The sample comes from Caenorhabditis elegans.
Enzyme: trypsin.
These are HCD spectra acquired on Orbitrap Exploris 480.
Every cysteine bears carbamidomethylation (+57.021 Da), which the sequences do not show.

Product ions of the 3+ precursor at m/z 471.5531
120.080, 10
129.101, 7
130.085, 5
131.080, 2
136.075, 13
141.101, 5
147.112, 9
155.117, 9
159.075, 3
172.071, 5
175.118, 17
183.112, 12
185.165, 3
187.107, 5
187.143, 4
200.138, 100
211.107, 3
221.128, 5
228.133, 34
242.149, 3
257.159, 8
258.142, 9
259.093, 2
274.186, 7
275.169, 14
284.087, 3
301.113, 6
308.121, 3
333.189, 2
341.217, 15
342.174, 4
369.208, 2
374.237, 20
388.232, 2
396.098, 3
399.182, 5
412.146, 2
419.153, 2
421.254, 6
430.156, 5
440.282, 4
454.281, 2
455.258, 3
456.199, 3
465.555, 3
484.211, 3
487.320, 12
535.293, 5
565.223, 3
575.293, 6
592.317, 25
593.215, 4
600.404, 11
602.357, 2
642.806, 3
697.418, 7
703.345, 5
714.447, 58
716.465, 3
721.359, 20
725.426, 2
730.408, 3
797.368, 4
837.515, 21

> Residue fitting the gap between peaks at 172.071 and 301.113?
The gap comes to 129.042. The residue that fits is glutamate (E), residue mass 129.043.

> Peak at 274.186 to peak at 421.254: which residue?
Gap of 147.068 observed, consistent with residue mass 147.068 for phenylalanine (F).

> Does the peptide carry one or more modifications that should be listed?
Negative.

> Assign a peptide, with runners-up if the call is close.
#1 NGEEYVEGNFVR, very high

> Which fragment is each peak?
120.08 = immonium F | 136.08 = immonium Y | 172.07 = b2 | 175.12 = y1 | 257.16 = y2-NH3 | 274.19 = y2 | 284.09 = b3-NH3 | 301.11 = b3 | 412.15 = b4-H2O | 421.25 = y3 | 430.16 = b4 | 535.29 = y4 | 565.22 = a5 | 575.29 = y5-NH3 | 592.32 = y5 | 593.22 = b5 | 703.35 = y6-H2O | 721.36 = y6

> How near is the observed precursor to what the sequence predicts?
The theoretical value, m/z 471.5529, yields a relative error of +0.5 ppm.

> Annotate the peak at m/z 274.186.
The ion y2 gives the peak at m/z 274.186; it corresponds to the last 2 residues (VR), charge 1+.

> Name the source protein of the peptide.
Uncharacterized protein ZC412.3 (ZC412.3, Q23307), residues 185 to 196; number of other genes with the same peptide: 1.

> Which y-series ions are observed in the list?
y1, y2, y3, y4, y5 and y6.